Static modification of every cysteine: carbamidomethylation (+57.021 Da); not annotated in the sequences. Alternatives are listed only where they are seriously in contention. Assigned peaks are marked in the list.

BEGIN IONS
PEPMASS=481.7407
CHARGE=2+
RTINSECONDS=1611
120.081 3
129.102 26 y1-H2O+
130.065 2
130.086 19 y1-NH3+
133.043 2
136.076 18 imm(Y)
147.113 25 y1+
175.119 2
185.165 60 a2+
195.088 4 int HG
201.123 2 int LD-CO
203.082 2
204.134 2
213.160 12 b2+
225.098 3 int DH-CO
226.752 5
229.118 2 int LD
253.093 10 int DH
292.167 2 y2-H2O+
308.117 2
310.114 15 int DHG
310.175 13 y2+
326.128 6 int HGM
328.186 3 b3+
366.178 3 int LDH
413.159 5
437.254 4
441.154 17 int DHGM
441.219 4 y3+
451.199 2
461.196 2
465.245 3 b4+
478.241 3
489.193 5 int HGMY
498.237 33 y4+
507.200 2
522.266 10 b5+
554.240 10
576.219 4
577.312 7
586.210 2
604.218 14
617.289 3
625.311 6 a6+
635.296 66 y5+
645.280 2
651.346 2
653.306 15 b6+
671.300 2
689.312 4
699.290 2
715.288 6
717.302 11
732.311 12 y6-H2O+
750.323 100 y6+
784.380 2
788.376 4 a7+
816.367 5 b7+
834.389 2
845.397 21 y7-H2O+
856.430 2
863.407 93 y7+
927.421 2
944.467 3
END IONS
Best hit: VLDHGMYK (99%)
Calculated mass: 961.4691 Da; Precursor mass error: -2.4 ppm; Cleavages seen: 7 of 7; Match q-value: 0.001; Peptide ends: one end was not made by the enzyme

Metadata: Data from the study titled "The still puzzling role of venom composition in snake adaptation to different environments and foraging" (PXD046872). Venoms from five sympatric pit viper species (Bothrocophias hyoprora, Bothrops taeniatus, Bothrops bilineatus smaragdinus, Bothrops brazili, Bothrops atrox) collected in the wild in the Amazon rainforest were compared. The aim was to see whether venom composition relates to arboreal versus terrestrial habitat or to species dispersal. Venom gland transcriptomes served as the database for shotgun proteomics of venoms pooled per species, each injected three times. Experimental condition: material: venom (pooled per species); extract: in-solution tryptic digest (FASP); setting: wild-caught, Amazon rainforest. The proteins had been digested by trypsin. Acquisition instrument: Orbitrap Exploris 480.